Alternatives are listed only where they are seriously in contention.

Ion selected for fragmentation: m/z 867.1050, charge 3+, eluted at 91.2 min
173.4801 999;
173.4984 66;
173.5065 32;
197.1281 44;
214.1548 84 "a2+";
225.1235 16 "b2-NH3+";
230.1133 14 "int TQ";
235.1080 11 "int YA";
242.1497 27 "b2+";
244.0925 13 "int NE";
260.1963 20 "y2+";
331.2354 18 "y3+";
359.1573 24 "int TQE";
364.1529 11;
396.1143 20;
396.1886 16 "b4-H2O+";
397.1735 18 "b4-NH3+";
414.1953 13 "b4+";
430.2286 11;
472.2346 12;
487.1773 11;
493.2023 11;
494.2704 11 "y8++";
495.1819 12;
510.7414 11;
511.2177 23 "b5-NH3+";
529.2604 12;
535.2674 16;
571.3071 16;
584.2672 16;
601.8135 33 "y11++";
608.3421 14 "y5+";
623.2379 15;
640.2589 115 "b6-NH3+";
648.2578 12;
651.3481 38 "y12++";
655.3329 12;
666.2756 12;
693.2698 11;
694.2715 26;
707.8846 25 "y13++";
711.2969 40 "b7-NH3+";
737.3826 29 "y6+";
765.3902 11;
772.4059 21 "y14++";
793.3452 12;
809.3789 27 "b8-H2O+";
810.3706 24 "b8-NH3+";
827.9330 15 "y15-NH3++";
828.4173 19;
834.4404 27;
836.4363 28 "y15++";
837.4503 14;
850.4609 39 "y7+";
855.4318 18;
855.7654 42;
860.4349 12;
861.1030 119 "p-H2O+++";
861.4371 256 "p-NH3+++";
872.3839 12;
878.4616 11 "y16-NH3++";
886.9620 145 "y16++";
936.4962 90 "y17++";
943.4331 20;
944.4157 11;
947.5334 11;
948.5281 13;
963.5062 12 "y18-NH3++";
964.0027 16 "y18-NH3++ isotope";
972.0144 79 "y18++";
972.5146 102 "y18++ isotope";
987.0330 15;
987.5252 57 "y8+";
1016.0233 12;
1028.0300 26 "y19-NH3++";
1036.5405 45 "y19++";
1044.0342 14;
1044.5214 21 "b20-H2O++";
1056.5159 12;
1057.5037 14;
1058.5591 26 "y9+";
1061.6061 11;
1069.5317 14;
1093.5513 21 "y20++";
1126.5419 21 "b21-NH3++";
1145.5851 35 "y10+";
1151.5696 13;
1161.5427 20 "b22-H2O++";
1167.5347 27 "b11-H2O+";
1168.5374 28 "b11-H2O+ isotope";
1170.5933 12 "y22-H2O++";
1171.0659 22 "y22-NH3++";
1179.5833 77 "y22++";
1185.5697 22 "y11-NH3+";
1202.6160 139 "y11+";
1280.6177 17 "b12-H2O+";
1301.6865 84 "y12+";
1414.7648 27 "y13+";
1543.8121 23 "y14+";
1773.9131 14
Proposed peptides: {"QLGDNEAVTQEIVGSAHLENYALK": "very high"}
Molecular formula: C112H179N31O40; Calculated mass: 2598.2926 Da; Matched intensity: 58%; Backbone bonds with an ion: 19 of 23; Protein: Vesicle trafficking 1 (VTA1, A0A8D0P8C3); Protein's organism: Sus scrofa; Measured neutral mass: 2598.293 Da; Residues whose order the peaks leave open: Q1-L2, G3-D4, N20-Y21, L23-K24

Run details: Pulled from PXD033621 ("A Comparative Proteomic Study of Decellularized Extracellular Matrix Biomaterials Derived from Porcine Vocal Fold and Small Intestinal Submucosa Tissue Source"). Sample source (organism): Sus scrofa. Conditions of this sample: material: vocal fold; treatment: decellularized. The protease here was trypsin. Spectrometer: Orbitrap Fusion.